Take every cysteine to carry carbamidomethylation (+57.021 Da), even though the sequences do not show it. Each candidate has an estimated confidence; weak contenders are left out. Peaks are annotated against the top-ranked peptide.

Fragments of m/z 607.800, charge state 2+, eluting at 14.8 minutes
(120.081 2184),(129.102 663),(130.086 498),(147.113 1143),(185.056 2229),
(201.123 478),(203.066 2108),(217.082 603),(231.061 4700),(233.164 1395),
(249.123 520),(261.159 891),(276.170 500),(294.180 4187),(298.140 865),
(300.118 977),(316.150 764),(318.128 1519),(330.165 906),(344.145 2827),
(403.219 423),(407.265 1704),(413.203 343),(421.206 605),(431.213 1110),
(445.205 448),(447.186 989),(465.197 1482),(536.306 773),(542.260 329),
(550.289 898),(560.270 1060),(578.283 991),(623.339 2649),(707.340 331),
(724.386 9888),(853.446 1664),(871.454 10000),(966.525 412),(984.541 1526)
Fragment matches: immonium F = 120.081, y1-H2O = 129.102, y1-NH3 = 130.086, y1 = 147.113, a2 = 203.066, int SE = 217.082, b2 = 231.061, int LF-CO = 233.164, int FT = 249.123, int LF = 261.159, y2-H2O = 276.170, y2 = 294.180, int TSE-H2O = 300.118, a3 = 316.150, int TSE = 318.128, int SEI = 330.165, b3 = 344.145, y3 = 407.265, int TSEI = 431.213, int FTSE = 465.197, y4 = 536.306, y9^2 = 550.289, y5 = 623.339, y6 = 724.386, y7-H2O = 853.446, y7 = 871.454, y8-H2O = 966.525, y8 = 984.541
Interpretation: DDLFTSEIFK
Confidence: 99%
Alternatives: nothing close
Modifications: none
Formula: C56H83N11O19
Calculated monoisotopic mass: 1213.5867 Da
Explained intensity: 87%
Cleavages seen: 9 of 9
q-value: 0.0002
Observed mass: 1213.585 Da
Order taken from the database: none

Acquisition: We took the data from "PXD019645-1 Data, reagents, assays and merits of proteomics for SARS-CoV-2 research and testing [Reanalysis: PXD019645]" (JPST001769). enzyme=trypsin. Which instrument? Orbitrap Fusion Lumos.